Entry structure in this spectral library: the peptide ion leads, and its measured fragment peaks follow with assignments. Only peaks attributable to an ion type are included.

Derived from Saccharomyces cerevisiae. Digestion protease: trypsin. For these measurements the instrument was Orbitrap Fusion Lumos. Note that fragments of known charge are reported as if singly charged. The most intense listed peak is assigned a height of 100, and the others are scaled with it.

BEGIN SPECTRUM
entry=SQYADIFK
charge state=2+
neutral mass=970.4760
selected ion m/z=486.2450
756.393  100 <y6>
216.098  50 <b2>
294.182  47 <y2>
350.135  38 <int YAD>
593.330  36 <y5>
867.424  29 <y7-NH3>
407.266  18 <y3>
522.293  17 <y4>
201.124  14 <int DI-CO>
229.119  12 <int DI>
463.219  10 <int YADI>
866.442  10 <y7-H2O>
199.072  9 <b2-NH3>
276.171  7 <y2-H2O>
300.156  7 <int ADI>
198.088  5 <b2-H2O>
235.108  5 <int YA>
187.072  5 <int AD>
207.113  4 <int YA-CO>
188.103  4 <a2>
379.162  4 <b3>
END SPECTRUM
Est. probability: 0.99

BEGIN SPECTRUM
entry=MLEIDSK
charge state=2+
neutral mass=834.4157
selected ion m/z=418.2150
217.137  100 <a2>
234.145  70 <y2>
591.300  58 <y5>
704.384  51 <y6>
349.173  34 <y3>
462.257  26 <y4>
573.289  23 <y5-H2O>
243.135  18 <int LE>
215.140  13 <int LE-CO>
245.132  12 <b2>
216.135  10 <y2-H2O>
340.151  8 <int EID-H2O>
331.162  6 <y3-H2O>
225.124  6 <int LE-H2O>
374.176  5 <b3>
358.161  5 <int EID>
686.374  4 <y6-H2O>
471.245  4 <int LEID>
444.246  4 <y4-H2O>
445.194  3 <int EIDS>
229.119  3 <int ID>
316.151  2 <int IDS>
203.067  2 <int DS>
356.219  2 <int LEI>
332.146  1 <y3-NH3>
201.124  1 <int ID-CO>
298.141  1 <int IDS-H2O>
END SPECTRUM
Est. probability: 0.99

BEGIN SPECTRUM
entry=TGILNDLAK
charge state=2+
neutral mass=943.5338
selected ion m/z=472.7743
673.389  100 <y6>
560.305  36 <y5>
843.495  31 <y8>
343.162  24 <int LND>
201.124  21 <y2-NH3>
786.473  19 <y7>
272.161  12 <b3>
218.150  10 <y2>
331.235  9 <y3>
456.247  7 <int ILND>
446.262  7 <y4>
229.119  7 <int DL>
199.181  7 <int IL-CO>
414.199  7 <int NDLA>
230.078  6 <int ND>
228.135  5 <int LN>
428.251  4 <y4-H2O>
543.280  3 <y5-NH3>
227.176  3 <int IL>
END SPECTRUM
Est. probability: 0.99